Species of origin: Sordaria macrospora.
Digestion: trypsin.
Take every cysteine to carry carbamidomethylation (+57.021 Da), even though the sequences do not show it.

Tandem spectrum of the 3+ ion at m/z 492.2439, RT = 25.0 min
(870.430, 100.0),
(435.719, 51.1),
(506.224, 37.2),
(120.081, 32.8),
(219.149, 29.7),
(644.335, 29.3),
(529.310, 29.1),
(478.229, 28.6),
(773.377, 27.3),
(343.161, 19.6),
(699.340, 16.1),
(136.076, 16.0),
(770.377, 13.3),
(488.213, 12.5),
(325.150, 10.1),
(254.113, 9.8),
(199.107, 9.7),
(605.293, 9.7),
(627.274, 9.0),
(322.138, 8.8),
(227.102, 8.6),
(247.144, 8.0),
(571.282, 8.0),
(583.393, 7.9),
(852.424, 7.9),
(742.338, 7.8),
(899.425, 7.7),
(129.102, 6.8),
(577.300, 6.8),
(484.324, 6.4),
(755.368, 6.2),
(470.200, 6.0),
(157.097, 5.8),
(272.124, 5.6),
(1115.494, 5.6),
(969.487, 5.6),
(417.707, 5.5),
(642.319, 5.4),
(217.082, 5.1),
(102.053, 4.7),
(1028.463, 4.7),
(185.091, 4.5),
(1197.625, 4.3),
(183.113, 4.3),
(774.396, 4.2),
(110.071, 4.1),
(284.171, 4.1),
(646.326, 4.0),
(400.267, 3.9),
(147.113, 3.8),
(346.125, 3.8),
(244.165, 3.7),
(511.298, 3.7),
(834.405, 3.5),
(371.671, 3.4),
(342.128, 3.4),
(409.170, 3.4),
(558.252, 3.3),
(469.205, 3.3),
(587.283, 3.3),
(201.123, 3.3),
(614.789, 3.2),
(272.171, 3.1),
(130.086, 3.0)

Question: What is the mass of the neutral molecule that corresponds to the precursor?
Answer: A neutral mass of 1473.710 Da follows from (m/z − 1.00728) × 3.

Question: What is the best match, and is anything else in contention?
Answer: FVLSEEAGASEAHK [almost certain]

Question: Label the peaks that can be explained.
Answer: immonium H (110.07); immonium F (120.08); y1-H2O (129.10); y1-NH3 (130.09); y1 (147.11); a2 (219.15); b2 (247.14); y2 (284.17); int SEE (346.13); y10-NH3^2+ (506.22); y11^2+ (558.25); y5 (571.28); y12^2+ (614.79); y6 (642.32); y7 (699.34); y8 (770.38); y9 (899.43); y10 (1028.46); y11 (1115.49)

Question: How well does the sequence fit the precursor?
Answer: m/z (calc) = 492.2439; error = -0.1 ppm.

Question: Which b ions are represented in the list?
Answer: b2.

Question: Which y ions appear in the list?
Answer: y1, y2, y5, y6, y7, y8, y9, y10, y11 and y12.